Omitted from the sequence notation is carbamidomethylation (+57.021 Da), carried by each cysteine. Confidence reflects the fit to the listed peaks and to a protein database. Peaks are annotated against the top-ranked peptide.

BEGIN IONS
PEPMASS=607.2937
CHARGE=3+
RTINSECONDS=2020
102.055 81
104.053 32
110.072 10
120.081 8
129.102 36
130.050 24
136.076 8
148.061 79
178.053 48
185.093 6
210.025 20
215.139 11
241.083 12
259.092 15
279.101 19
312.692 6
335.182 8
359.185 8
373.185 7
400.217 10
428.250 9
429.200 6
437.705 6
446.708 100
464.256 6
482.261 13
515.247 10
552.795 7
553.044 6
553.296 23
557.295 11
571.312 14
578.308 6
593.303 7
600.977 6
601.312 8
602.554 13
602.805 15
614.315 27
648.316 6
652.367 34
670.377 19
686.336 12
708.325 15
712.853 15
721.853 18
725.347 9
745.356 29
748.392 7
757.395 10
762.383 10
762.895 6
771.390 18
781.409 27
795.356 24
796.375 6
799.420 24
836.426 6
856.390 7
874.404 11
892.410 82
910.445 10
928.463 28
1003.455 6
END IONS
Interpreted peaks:
* 102.055 = a1
* 104.053 = immonium M
* 130.050 = y1-H2O
* 148.061 = y1
* 185.093 = internal PS
* 215.139 = a2
* 241.083 = internal EE-H2O
* 259.092 = internal EE
* 279.101 = y2
* 400.217 = b7^2
* 428.250 = internal KEAV
* 429.200 = internal EAVE
* 437.705 = y8-H2O^2
* 446.708 = y8^2
* 482.261 = b4-H2O
* 515.247 = internal PSSKD
* 553.296 = b5-H2O
* 571.312 = b5
* 614.315 = internal PSSKDV
* 652.367 = b6-H2O
* 670.377 = b6
* 708.325 = y6
* 712.853 = b13-H2O^2
* 721.853 = b13^2
* 762.383 = b14-H2O^2
* 771.390 = b14^2
* 781.409 = b7-H2O
* 795.356 = y7
* 799.420 = b7
* 874.404 = y8-H2O
* 892.410 = y8
* 910.445 = b8-H2O
* 928.463 = b8
Likeliest peptide: ELKEAVEEPSSKDVME
Match probability: 99%
PTMs: none
Elemental formula: C76H126N18O31S
Precursor mass error: +2.0 ppm
Share of listed intensity explained: 71%
Bonds covered: 9 of 15
Protein's organism: Homo sapiens
Neutral mass: 1818.859 Da

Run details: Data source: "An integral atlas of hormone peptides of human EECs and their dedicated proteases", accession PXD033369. The sample is from Homo sapiens. Experimental condition: genotype: wild type. Data were acquired on peptides that had not been treated with a protease. Data acquired on Orbitrap Exploris 480.